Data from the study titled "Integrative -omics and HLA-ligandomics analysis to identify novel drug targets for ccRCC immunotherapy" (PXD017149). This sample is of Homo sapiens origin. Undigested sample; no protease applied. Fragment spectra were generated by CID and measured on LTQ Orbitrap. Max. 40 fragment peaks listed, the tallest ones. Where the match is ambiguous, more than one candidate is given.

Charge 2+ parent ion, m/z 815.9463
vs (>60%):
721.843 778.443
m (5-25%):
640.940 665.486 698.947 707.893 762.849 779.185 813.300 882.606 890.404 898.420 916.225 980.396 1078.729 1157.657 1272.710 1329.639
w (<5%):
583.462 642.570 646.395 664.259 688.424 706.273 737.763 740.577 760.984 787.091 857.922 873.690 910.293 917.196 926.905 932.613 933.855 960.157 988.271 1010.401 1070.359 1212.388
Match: [Gln->pyro-Glu]-QPGITFIAAKFDGILG
Chance of being right: 80%
Alternative assignments: another sequence or form 20%
Measured neutral mass: 1629.878 Da
Assignments: b15²⁺ = 778.44 | b11 = 1157.66 | b12 = 1272.71 | b13 = 1329.64